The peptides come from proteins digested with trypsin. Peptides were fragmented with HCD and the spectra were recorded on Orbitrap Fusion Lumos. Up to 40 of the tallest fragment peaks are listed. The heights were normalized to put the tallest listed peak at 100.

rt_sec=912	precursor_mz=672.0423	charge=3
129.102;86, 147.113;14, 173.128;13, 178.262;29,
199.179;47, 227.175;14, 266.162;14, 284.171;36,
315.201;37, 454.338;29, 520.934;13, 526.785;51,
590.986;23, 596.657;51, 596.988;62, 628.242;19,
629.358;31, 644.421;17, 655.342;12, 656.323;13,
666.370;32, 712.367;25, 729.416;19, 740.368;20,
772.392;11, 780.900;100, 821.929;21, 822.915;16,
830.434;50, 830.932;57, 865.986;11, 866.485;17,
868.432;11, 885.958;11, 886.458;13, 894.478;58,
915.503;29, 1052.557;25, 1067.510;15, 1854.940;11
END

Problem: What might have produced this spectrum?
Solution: LIKVHLDKAQQNNVEHK, 0.99

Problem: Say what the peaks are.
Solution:
mz,ion
129.10,y1-H2O
147.11,y1
199.18,a2
227.18,b2
266.16,y2-H2O
284.17,y2
454.34,b4
596.66,y15^3+
596.99,y15^3+ 13C
666.37,precursor-NH3^3+
712.37,y12^2+
740.37,y6
780.90,y13^2+
830.43,y14^2+
830.93,y14^2+ 13C
865.99,b15^2+
866.49,b15^2+ 13C
868.43,y7
885.96,y15-NH3^2+
886.46,y15-NH3^2+ 13C
894.48,y15^2+